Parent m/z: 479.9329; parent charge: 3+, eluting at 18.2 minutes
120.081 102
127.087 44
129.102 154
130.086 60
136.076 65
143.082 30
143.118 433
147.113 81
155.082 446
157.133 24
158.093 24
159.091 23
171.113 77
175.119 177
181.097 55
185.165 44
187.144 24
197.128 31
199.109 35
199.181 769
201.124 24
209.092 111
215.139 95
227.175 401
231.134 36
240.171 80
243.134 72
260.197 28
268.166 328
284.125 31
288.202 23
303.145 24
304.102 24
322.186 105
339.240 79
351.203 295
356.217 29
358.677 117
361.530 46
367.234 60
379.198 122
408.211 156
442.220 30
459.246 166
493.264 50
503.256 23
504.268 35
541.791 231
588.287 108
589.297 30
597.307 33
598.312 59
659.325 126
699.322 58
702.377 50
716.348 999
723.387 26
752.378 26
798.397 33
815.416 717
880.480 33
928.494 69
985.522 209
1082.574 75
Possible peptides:
1. ILEPGIVGAEHFR, 99%
Calculated mass: 1436.7776 Da
Precursor mass error: -0.5 ppm
Backbone bonds with an ion: 11 of 12
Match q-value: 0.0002
What each peak is:
120.081	imm(F)
127.087	internal-PG-CO
143.118	internal-GI-CO
155.082	internal-PG
158.093	y1-NH3
171.113	internal-GI
175.119	y1
199.181	a2
215.139	internal-LE-CO
227.175	b2
243.134	internal-LE
268.166	internal-PGI
284.125	internal-EPG
322.186	y2
356.217	b3
358.677	y6(2+)
361.530	y10(3+)
367.234	internal-PGIV
408.211	y7(2+)
442.220	y3-NH3
459.246	y3
493.264	y9(2+)
541.791	y10(2+)
588.287	y4
597.307	y11-H2O(2+)
659.325	y5
699.322	y6-NH3
716.348	y6
798.397	y7-NH3
815.416	y7
928.494	y8
985.522	y9
1082.574	y10

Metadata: Proteins were cut into peptides with trypsin. Fragmentation: HCD; instrument: Q Exactive HF.